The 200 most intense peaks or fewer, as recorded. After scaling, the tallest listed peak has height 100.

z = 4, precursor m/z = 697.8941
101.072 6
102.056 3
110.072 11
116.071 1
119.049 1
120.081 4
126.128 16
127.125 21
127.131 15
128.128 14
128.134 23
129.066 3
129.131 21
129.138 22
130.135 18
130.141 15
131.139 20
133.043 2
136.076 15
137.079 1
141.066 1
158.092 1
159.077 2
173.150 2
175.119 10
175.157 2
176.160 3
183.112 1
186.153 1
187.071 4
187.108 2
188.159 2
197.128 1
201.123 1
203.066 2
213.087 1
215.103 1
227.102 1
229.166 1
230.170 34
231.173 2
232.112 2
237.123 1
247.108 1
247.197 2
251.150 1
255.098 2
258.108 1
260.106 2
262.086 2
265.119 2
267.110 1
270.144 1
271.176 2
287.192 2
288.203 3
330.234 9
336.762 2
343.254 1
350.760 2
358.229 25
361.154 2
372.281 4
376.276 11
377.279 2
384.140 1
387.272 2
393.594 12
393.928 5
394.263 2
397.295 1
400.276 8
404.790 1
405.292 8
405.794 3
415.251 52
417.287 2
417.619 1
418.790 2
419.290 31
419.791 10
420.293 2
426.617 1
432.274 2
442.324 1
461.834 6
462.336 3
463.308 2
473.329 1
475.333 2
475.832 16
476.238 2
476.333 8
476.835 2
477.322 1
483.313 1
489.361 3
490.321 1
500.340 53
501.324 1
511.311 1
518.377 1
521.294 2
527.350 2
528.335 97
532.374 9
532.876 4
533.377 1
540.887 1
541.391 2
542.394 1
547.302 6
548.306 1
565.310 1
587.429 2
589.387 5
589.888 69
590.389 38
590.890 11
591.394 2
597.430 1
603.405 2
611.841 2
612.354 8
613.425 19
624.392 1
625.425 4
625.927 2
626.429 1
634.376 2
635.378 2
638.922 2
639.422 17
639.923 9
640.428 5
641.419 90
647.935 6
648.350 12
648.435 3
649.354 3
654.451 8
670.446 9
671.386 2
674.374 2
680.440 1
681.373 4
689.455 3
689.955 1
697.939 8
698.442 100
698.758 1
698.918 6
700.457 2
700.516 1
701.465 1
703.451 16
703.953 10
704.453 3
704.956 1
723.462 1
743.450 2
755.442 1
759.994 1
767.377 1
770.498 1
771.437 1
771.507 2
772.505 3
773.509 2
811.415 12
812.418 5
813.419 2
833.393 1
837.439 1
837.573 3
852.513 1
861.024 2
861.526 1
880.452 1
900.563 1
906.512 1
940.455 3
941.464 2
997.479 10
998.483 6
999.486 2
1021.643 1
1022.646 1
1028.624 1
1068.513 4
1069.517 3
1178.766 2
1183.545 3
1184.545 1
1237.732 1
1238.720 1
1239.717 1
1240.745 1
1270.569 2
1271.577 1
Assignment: [TMT6plex]-K[TMT6plex]LHIIDVQLSDAGEYTC[Carbamidomethyl]VLR [99%]
Modifications: a TMT 6/10/11-plex tag on the N-terminus, a TMT 6/10/11-plex tag on K1 and carbamidomethylation on C17
Theoretical neutral mass: 2787.5359 Da
Cleavages seen: 19 of 19
Protein: Titin (Ttn, A2ASS6)
Protein's organism: Mus musculus
Annotated peaks: 101.07: imm Q | 102.06: imm E | 110.07: imm H | 126.13: reporter | 127.13: reporter | 127.13: reporter | 128.13: reporter | 128.13: reporter | 129.13: reporter | 129.14: reporter | 130.14: reporter | 130.14: reporter | 131.14: reporter | 133.04: imm C(cam) | 136.08: imm Y | 137.08: imm Y+i | 158.09: y(1)-NH3 | 175.12: y(1) | 230.17: intact tag | 231.17: intact tag+i | 258.11: int AGE | 271.18: y(2)-NH3 | 288.20: y(2) | 350.76: b(2)^2 | 361.15: int TC[Carbamidomethyl]V | 387.27: y(3) | 393.59: b(6)^3 | 393.93: b(6)^3+i | 394.26: b(6)^3+2i | 419.29: b(3)^2 | 419.79: b(3)^2+i | 420.29: b(3)^2+2i | 426.62: b(7)^3 | 475.83: b(4)^2 | 476.33: b(4)^2+i | 476.84: b(4)^2+2i | 477.32: int LHII | 532.37: b(5)^2 | 532.88: b(5)^2+i | 533.38: b(5)^2+2i | 547.30: y(4) | 548.31: y(4)+i | 587.43: b(1) | 589.89: b(6)^2 | 590.39: b(6)^2+i | 590.89: b(6)^2+2i | 591.39: b(6)^2+3i | 639.42: b(7)^2 | 639.92: b(7)^2+i | 640.43: b(7)^2+2i | 648.35: y(5) | 649.35: y(5)+i | 700.52: b(2) | 703.45: b(8)^2 | 703.95: b(8)^2+i | 704.45: b(8)^2+2i | 704.96: b(8)^2+3i | 759.99: b(9)^2 | 811.42: y(6) | 812.42: y(6)+i | 813.42: y(6)+2i | 837.57: b(3) | 852.51: b(11)-NH3^2 | 861.02: b(11)^2 | 861.53: b(11)^2+i | 940.46: y(7) | 941.46: y(7)+i | 997.48: y(8) | 998.48: y(8)+i | 999.49: y(8)+2i | 1068.51: y(9) | 1069.52: y(9)+i | 1178.77: b(6) | 1183.55: y(10) | 1184.55: y(10)+i | 1270.57: y(11) | 1271.58: y(11)+i

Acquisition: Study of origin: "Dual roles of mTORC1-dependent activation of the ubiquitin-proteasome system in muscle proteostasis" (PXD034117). Sample origin: Mus musculus. Sample details: material: skeletal muscle. The digestion used trypsin. Analysis was carried out on Q Exactive HF.